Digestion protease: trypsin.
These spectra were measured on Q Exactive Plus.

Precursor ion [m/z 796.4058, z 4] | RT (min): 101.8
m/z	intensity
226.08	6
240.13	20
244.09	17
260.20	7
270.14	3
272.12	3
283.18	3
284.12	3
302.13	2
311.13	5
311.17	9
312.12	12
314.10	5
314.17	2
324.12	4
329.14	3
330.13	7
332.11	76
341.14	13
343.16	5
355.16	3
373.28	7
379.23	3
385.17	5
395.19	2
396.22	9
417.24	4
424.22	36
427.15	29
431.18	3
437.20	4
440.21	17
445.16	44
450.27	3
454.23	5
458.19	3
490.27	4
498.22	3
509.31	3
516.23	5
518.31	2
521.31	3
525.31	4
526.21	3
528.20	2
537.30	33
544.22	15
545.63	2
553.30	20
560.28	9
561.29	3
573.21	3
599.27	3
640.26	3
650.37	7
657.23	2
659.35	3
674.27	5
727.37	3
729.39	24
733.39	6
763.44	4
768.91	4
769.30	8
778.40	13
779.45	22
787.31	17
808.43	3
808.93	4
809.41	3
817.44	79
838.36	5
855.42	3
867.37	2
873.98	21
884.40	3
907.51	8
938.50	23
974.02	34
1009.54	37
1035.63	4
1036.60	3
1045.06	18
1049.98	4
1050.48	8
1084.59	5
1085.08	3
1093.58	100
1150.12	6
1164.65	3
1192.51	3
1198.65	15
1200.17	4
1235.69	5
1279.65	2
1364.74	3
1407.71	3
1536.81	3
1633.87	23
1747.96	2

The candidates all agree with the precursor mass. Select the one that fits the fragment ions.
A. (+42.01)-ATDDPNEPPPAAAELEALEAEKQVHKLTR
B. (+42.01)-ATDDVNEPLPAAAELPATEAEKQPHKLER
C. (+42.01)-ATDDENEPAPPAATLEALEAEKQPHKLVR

B, peptide (+42.01)-ATDDVNEPLPAAAELPATEAEKQPHKLER.

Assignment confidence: 99%
Matched peaks:
- y3 +LER, 417.24
- y6 +PHK, 779.45
- y7 +Q, 907.51
- y8++ +K, 518.31
- y9 +E, 1164.65
- y10 +A, 1235.69
- y11 +E, 1364.74
- y12++ +T, 733.39
- y13 +A, 1536.81
- y13++, 768.91
- y14 +P, 1633.87
- y14++, 817.44
- y15++ +L, 873.98
- y16++ +E, 938.50
- y17++ +A, 974.02
- y18++ +A, 1009.54
- y19++ +A, 1045.06
- y20++ +P, 1093.58
- y20+++, 729.39
- y21++ +L, 1150.12
- y22++ +P, 1198.65
- b3 +(+42.01)-ATD, 330.13
- b4 +D, 445.16
- b5 +V, 544.22
- b7 +NE, 787.31
- y8-H2O++, 509.31
- y14-H2O++, 808.43
- y14-NH3++, 808.93
- y20-NH3++, 1085.08
- b3-H2O, 312.12
- b4-H2O, 427.15
- b5-H2O, 526.21
- b6-H2O, 640.26
- b7-H2O, 769.30
- a3, 302.13
- a5, 516.23
- internal NE-H2O, 226.08
- internal PAA, 240.13
- internal NE, 244.09
- internal PAT, 270.14
- internal AAE, 272.12
- internal PAAA, 311.17
- internal TDD-H2O, 314.10
- internal AEL, 314.17
- internal DVN, 329.14
- internal TDD, 332.11
- internal NEP, 341.14
- internal VNE, 343.16
- internal PLPA, 379.23
- internal TDDV, 431.18
- internal VNEP, 440.21
- internal PLPAA, 450.27
- internal NEPL, 454.23
- internal DVNE, 458.19
- internal PLPAAA, 521.31
- internal PAAAEL, 553.30
- internal PATEAE, 599.27